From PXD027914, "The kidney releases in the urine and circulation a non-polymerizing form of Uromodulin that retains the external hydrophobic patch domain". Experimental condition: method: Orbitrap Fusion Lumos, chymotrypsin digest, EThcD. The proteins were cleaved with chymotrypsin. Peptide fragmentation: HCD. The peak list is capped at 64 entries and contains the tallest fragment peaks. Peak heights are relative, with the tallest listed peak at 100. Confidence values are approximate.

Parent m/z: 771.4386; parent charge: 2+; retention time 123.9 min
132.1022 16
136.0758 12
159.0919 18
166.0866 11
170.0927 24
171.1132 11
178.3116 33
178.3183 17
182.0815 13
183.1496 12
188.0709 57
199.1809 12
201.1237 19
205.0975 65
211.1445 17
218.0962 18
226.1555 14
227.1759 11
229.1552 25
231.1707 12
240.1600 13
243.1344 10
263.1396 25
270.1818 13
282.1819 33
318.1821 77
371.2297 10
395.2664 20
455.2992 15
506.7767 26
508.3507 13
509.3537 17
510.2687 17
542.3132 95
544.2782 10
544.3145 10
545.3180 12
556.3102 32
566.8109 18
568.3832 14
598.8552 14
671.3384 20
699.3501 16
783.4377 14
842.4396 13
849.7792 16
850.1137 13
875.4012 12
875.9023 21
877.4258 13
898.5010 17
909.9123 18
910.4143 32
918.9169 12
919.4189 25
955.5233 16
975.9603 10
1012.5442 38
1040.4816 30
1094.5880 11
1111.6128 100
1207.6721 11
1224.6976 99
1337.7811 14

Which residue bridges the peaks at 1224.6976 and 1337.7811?
They sit 113.0835 apart, and that matches leucine or isoleucine (L/I) (residue mass 113.0841).

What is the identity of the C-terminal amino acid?
W = tryptophan.

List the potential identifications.
LGVTANDVKNVIIW
ID confidence: very high

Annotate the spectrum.
immonium W at 159.09 | b2 at 171.11 | y1 at 205.10 | b3 at 270.18 | y2 at 318.18 | b4 at 371.23 | internal-KNVI at 455.30 | b10 2+ at 506.78 | b6 at 556.31 | b7 at 671.34 | b9 at 898.50 | b10 at 1012.54 | b11-NH3 at 1094.59 | b11 at 1111.61 | b12-NH3 at 1207.67 | b12 at 1224.70 | b13 at 1337.78

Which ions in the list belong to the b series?
b2, b3, b4, b6, b7, b9, b10, b11, b12 and b13.

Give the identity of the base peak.
The peak at m/z 1111.6128 belongs to b11, i.e. the first 11 residues (LGVTANDVKNV), charge 1+.

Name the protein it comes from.
Malate dehydrogenase, cytoplasmic (MDH1, P40925), residues 171 to 184.

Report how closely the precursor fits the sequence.
A theoretical m/z of 771.4379 puts the error at +0.9 ppm.